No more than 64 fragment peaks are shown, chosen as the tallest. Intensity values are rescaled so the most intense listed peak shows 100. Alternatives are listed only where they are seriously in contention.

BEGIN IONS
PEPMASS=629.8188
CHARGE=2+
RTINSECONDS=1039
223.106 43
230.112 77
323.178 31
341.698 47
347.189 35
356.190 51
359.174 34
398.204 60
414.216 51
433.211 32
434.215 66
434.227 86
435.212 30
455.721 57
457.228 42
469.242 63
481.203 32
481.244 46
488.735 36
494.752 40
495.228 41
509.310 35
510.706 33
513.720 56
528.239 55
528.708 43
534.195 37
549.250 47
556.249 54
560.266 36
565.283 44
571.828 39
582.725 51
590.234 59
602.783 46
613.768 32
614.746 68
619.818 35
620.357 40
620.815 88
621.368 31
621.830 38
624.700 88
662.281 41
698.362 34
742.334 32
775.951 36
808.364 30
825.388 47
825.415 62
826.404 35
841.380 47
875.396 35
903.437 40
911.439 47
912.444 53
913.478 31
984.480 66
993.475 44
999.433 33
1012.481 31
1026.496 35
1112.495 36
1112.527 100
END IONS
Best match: IPRDEVDSAEK
Confidence: 0.90
Modified residues: none
Monoisotopic mass: 1257.6201 Da
Error: +2.3 ppm
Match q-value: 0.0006
Source protein: Dihydrolipoyl dehydrogenase (NEF87_001197, A0ABY6HN38)
Residues: 271-281
Species: Candidatus Lokiarchaeum
Neutral mass: 1257.623 Da
Peak identities:
347.19: y3+
434.23: y4+
549.25: y5+
620.82: prec-H2O++
825.42: b7+
912.44: b8+
1112.53: b10+

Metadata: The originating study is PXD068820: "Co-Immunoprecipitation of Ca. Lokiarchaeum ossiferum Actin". Sample organism: Candidatus Lokiarchaeum ossiferum. Experimental condition: material: formaldehyde-crosslinked cell lysate; treatment: IgG beads (control); extract: immunoprecipitation, on-bead digest. Proteins were proteolysed with trypsin. Instrument of acquisition: timsTOF HT.